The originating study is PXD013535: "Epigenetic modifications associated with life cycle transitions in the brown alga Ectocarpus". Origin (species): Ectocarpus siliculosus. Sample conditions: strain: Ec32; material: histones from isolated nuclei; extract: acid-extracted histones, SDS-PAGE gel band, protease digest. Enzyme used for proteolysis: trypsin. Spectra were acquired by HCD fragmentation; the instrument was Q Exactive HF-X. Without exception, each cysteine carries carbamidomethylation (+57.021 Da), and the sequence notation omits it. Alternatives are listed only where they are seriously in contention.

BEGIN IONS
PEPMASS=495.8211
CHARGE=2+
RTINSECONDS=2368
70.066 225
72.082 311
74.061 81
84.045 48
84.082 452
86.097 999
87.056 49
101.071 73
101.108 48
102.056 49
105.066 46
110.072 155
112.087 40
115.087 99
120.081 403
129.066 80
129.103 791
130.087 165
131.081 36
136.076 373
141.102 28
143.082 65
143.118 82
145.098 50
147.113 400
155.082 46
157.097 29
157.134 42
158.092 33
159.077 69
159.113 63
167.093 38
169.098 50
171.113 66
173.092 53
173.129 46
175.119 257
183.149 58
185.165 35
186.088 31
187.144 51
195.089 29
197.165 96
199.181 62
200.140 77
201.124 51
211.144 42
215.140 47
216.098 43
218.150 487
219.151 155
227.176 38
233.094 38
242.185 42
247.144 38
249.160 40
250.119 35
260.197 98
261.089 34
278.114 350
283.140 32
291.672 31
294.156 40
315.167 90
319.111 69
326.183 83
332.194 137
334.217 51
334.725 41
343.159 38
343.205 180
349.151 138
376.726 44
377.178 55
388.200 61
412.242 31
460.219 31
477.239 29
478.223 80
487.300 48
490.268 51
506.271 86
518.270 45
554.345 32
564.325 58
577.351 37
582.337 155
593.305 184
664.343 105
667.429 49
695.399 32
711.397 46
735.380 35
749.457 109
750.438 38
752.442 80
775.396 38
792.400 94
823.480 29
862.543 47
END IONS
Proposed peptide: KIVNYILK (0.85)
Molecular formula: C48H83N11O11 | Theoretical neutral mass: 989.6274 Da | Source protein: Chaperone protein DnaK (dnaK, D1J774) | Residues: 234-241 | Taxon: Ectocarpus siliculosus | Measured neutral mass: 989.628 Da | Stretches of unproven order: V3-I6
Peak assignments: 72.082 -> immonium V; 84.082 -> immonium K-17; 86.097 -> immonium L/I; 87.056 -> immonium N; 101.108 -> a1; 129.103 -> y1-18; 130.087 -> y1-17; 136.076 -> immonium Y; 147.113 -> y1; 219.151 -> b4-18^2; 242.185 -> b2; 260.197 -> y2; 490.268 -> internal IVNY; 749.457 -> y6; 862.543 -> y7